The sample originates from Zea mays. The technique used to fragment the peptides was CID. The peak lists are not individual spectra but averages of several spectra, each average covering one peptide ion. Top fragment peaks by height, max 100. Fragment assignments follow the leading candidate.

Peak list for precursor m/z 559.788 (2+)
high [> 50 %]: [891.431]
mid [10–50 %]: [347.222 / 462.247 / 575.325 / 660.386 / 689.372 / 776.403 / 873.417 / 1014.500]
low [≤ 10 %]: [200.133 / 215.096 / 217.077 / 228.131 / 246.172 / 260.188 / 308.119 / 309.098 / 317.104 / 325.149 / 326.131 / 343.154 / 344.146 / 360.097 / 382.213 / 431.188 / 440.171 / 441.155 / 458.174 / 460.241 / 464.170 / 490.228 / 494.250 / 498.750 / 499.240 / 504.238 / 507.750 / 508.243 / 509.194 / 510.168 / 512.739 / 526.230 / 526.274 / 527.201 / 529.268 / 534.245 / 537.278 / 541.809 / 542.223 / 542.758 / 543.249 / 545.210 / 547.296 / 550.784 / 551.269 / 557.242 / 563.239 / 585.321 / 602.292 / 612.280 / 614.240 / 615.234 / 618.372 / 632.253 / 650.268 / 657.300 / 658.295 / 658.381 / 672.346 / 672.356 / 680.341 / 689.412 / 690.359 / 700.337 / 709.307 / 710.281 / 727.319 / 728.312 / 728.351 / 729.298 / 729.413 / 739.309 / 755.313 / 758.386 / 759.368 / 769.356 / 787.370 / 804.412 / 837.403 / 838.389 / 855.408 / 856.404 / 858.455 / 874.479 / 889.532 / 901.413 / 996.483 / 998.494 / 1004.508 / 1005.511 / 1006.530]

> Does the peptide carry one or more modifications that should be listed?
No, there is none to report.

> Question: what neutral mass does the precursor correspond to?
(m/z − 1.00728) × 2 = 1117.561 Da.

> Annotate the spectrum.
891.431 (y8) | 776.403 (y7) | 462.247 (y4) | 689.372 (y6) | 873.417 (y8-H2O) | 575.325 (y5) | 347.222 (y3) | 1005.511 (y9 isotope) | 200.133 (a2) | 1004.508 (y9) | 343.154 (b3) | 672.356 (y6-NH3) | 260.188 (y2) | 326.131 (b3-NH3) | 551.269 (prec-NH3++) | 758.386 (y7-H2O) | 317.104 (int(DSN)) | 527.201 (b5-NH3) | 228.131 (b2) | 759.368 (y7-NH3) | 755.313 (b7-NH3) | 657.300 (b6) | 325.149 (b3-H2O) | 1006.530 (y9 2nd isotope) | 494.250 (y9-NH3++)

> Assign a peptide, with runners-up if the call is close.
{"NLDSNIDSLK": "99%"}

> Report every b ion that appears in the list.
b2, b3 and b6.

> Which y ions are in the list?
y2, y3, y4, y5, y6, y7, y8 and y9.

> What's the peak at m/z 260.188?
Peak m/z 260.188 -> y2: the last 2 residues (LK), charge 1+.